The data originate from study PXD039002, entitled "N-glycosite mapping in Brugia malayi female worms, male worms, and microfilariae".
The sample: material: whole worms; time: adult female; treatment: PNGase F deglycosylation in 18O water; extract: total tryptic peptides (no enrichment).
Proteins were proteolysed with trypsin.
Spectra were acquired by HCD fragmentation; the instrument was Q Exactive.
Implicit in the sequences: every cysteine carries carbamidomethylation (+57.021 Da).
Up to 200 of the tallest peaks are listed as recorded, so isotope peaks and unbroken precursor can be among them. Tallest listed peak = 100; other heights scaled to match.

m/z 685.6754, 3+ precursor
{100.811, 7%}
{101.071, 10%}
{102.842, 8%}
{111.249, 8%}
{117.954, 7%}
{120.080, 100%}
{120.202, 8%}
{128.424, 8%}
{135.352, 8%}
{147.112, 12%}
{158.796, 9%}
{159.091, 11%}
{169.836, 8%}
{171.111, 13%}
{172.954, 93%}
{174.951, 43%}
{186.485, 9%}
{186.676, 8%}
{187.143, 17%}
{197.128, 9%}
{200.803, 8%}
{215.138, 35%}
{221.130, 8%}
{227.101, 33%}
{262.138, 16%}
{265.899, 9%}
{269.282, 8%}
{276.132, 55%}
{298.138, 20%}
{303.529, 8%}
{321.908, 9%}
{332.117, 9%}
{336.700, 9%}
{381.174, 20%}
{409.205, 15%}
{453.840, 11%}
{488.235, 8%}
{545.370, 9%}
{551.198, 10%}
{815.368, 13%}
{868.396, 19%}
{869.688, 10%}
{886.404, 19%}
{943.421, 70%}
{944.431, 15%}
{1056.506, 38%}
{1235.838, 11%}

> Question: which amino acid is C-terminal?
Lysine, i.e. K.

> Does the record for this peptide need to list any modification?
None to report.

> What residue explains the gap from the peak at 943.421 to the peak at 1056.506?
The separation is 113.085, consistent with leucine or isoleucine (L/I) at residue mass 113.084.

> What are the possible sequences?
LTGTDPEATIIGAFQMFDK, very strong

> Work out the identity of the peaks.
* 101.071 = imm Q
* 120.080 = imm F
* 147.112 = y1
* 171.111 = int. IG
* 187.143 = a2
* 197.128 = b2-H2O
* 215.138 = b2
* 227.101 = int. PE
* 262.138 = y2
* 276.132 = int. FQ
* 298.138 = int. PEA
* 409.205 = y3
* 488.235 = b5
* 815.368 = y6
* 868.396 = b9-H2O
* 886.404 = b9
* 943.421 = y8
* 944.431 = y8 M+1
* 1056.506 = y9

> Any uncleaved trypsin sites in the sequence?
Count: 0.

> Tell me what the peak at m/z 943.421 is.
m/z 943.421, ion y8, the last 8 residues (GAFQMFDK), charge 1+.

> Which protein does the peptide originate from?
Bm2632, isoform a (Bm1_40180, A0A0J9Y321), residues 89 to 107 (other genes whose proteins hold it: 1).